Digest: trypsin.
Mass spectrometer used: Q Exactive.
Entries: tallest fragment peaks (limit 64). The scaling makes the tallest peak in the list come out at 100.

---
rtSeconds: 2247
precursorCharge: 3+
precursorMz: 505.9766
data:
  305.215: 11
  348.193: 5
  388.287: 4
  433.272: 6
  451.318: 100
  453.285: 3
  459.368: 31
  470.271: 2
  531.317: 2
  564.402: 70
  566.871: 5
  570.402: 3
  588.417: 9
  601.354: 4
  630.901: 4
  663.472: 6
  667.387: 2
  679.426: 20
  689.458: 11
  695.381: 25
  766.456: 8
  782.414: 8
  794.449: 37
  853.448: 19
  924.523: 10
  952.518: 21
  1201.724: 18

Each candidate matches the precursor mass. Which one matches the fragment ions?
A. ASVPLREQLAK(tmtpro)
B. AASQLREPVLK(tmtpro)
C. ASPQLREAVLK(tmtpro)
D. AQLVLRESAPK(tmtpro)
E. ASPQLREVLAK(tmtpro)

C, ASPQLREAVLK(tmtpro).

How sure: 0.99
Assignments: 305.22 [cleaved tag], 451.32 [y1], 453.29 [y9+++], 470.27 [internal-LREA], 564.40 [y2], 566.87 [y7++], 630.90 [y8++], 663.47 [y3], 679.43 [y9++], 695.38 [internal-PQLREA], 782.41 [b7], 853.45 [b8], 924.52 [a9], 952.52 [b9]